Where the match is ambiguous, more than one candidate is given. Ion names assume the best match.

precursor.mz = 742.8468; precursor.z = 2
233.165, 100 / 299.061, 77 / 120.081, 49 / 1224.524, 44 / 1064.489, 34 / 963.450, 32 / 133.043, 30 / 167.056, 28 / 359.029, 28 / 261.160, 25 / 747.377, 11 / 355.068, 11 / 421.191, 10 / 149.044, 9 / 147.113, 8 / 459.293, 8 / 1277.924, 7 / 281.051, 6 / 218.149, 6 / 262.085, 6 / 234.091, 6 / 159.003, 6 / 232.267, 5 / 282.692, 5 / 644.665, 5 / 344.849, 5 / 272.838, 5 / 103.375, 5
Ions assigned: y1 +K = 147.113, y2 +A = 218.149, y4 +QI = 459.293, y7 +C(cam)AG = 747.377, y9 +SE = 963.450, y10 +T = 1064.489, y11 +C(cam) = 1224.524, b2 +IF = 261.160, b3 +C(cam) = 421.191, a2 = 233.165, int C(cam)T-CO = 234.091, int C(cam)T = 262.085, Imm-F = 120.081, Imm-C(cam) = 133.043
Best match: IFC(cam)TSEC(cam)AGQIAK
Confidence: high, 99%
Elemental formula: C62H101N17O21S2
Share of listed intensity explained: 65%
Species: Nitrososphaera viennensis
Residues the ladder does not order: I1-F2, S5-E6, C7-G9, Q10-I11

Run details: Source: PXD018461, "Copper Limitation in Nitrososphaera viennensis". The sample comes from Nitrososphaera viennensis EN76. Conditions of this sample: strain: EN76; material: cells; treatment: copper limitation (TETA chelator); time: 13 days; extract: TRIzol protein extract. The protease here was trypsin. Acquisition was done on Q Exactive Plus. Fragment m/z values are singly charged equivalents where a charge could be assigned, and as recorded otherwise.